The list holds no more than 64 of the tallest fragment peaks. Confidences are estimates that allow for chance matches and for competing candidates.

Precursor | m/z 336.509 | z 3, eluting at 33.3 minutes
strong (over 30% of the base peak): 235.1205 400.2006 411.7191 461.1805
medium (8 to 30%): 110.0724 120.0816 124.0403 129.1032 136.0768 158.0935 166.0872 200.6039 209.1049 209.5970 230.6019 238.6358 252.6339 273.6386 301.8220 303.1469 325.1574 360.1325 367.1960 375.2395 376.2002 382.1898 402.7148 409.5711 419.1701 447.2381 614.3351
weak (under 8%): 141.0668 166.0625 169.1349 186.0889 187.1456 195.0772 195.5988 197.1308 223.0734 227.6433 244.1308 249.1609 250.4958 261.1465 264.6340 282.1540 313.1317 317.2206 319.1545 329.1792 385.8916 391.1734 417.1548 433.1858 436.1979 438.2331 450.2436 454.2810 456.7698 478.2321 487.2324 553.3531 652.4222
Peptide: NAAHTLPHF (prob. 99%)
Formula: C46H66N14O12; Calculated monoisotopic mass: 1006.4985 Da; Explained intensity: 49%; Bonds covered: 7 of 8; Source protein: Procollagen galactosyltransferase 2 (COLGALT2, Q8IYK4); Stretches of unproven order: T5-L6
Peak annotations: 110.0724 = immonium H | 120.0816 = immonium F | 158.0935 = a2 | 166.0872 = y1 | 186.0889 = b2 | 200.6039 = y3 2+ | 209.1049 = int AH | 235.1205 = int PH | 303.1469 = y2 | 367.1960 = y6-H2O 2+ | 376.2002 = y6 2+ | 382.1898 = y3-H2O | 400.2006 = y3 | 402.7148 = y7-H2O 2+ | 411.7191 = y7 2+ | 438.2331 = y8-H2O 2+ | 447.2381 = y8 2+ | 614.3351 = y5
Looks chimeric with: LADKYPVVHIGK (4+, m/z 335.70): 317.2206 = y3 | 454.2810 = y4 | 553.3531 = y5 | 652.4222 = y6

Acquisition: The biological material was derived from Homo sapiens. The peptide ions were fragmented by HCD.